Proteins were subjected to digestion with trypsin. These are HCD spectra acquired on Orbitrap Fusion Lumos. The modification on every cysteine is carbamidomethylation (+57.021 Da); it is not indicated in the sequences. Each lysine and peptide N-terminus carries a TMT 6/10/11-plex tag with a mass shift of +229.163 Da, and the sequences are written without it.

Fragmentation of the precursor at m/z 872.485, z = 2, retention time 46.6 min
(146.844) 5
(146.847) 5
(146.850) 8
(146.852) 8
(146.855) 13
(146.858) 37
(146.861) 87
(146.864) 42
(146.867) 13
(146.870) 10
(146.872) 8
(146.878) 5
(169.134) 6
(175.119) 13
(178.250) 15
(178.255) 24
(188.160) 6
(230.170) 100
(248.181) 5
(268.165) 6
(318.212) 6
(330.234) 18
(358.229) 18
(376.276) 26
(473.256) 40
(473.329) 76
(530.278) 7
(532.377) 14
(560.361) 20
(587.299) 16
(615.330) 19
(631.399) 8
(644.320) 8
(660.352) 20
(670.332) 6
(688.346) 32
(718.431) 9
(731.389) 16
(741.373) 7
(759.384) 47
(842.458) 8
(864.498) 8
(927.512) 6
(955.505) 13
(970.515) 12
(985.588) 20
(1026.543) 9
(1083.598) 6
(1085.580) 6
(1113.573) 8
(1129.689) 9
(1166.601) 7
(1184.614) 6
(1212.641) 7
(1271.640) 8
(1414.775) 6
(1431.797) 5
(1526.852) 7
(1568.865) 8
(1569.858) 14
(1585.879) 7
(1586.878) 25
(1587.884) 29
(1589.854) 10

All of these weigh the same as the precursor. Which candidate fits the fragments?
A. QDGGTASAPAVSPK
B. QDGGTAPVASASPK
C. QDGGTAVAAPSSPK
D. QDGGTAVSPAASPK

B, that is, QDGGTAPVASASPK.

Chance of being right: 99%
What each peak is:
230.170  whole tag
473.329  y2+
759.384  b6+
473.256  b2+
688.346  b5+
376.276  y1+
560.361  y3+
660.352  a5+
985.588  y8+
330.234  a1+
358.229  b1+
587.299  b4+
731.389  a6+
955.505  b8+
718.431  y5+
1026.543  b9+
1113.573  b10+
631.399  y4+
1271.640  b12+
530.278  b3+
741.373  b6-H2O+
1166.601  b11-H2O+
1184.614  b11+
268.165  internal APV
927.512  a8+
1085.580  a10+
670.332  b5-H2O+